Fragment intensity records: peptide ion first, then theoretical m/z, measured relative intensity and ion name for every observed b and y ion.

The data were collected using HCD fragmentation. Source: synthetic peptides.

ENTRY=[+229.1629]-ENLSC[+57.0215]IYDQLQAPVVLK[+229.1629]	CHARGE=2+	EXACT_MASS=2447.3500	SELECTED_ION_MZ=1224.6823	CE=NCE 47
#mass/charge, norm. int., assignment
359.213, 79.0, b1
376.276, 62.0, y1
473.256, 100.0, b2
489.360, 34.0, y2
586.340, 42.0, b3
588.428, 17.0, y3
673.372, 37.0, b4
687.497, 3.0, y4
784.549, 12.0, y5
833.402, 41.0, b5
946.487, 13.0, b6
1109.550, 3.0, b7
1224.577, 10.0, b8
1352.635, 2.0, b9
$$$$

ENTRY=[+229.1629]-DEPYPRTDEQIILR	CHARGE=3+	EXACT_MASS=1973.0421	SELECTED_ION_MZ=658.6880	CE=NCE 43
#mass/charge, norm. int., assignment
175.119, 96.0, y1
288.203, 13.0, y2
345.197, 72.0, b1
401.287, 10.0, y3
474.240, 100.0, b2
494.258, 5.0, b6^2
514.371, 6.0, y4
544.782, 2.0, b7^2
571.292, 25.0, b3
602.296, 25.0, b8^2
620.854, 4.0, y10^2
642.430, 12.0, y5
666.817, 18.0, b9^2
702.386, 2.0, y11^2
730.846, 21.0, b10^2
734.356, 22.0, b4
750.912, 13.0, y12^2
771.472, 18.0, y6
787.388, 5.0, b11^2
815.433, 4.0, y13^2
886.499, 6.0, y7
987.547, 8.0, y8
$$$$

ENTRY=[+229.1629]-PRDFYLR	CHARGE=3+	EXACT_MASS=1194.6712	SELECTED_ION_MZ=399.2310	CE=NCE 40
#mass/charge, norm. int., assignment
175.119, 100.0, y1
242.166, 15.0, b2^2
288.203, 39.0, y2
299.679, 89.0, b3^2
373.213, 15.0, b4^2
435.235, 3.0, y6^2
451.266, 36.0, y3
454.745, 6.0, b5^2
483.324, 2.0, b2
598.335, 36.0, y4
713.362, 19.0, y5
745.419, 5.0, b4
908.483, 1.0, b5
$$$$